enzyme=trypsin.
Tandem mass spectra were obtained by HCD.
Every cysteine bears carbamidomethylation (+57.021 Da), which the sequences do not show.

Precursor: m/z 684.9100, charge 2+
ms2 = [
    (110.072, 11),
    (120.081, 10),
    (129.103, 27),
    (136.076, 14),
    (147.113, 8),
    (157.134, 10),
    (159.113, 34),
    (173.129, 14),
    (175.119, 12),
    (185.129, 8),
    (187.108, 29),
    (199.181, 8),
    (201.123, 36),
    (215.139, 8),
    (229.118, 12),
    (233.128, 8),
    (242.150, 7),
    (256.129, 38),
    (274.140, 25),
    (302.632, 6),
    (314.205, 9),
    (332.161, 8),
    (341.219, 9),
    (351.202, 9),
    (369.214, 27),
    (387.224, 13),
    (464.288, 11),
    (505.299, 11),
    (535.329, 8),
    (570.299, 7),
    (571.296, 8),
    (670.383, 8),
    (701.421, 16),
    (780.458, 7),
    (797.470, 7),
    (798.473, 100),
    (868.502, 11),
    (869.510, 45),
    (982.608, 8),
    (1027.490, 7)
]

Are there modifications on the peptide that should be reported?
No modification to report.

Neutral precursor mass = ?
Multiplying (m/z − 1.00728) by 2 gives a neutral mass of 1367.805 Da.

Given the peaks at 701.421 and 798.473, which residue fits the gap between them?
Gap of 97.052 observed, consistent with residue mass 97.053 for proline (P).

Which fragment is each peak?
y1 +K 147.113; y5 505.299; y7 +PV 701.421; y8 +P 798.473; y9 +A 869.510; b2 +SV 187.108; b3 +S 274.140; b4 +L 387.224; y1-H2O 129.103; y8-H2O 780.458; b3-H2O 256.129; b4-H2O 369.214; a2 159.113; int(IA-CO) 157.134; int(SL-CO) 173.129; int(IA) 185.129; int(SL) 201.123; int(IT) 215.139; int(SLI) 314.205; int(PPVG) 351.202; int(PPVGI) 464.288

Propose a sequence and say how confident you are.
SVSLIAPPVGITSK [0.99]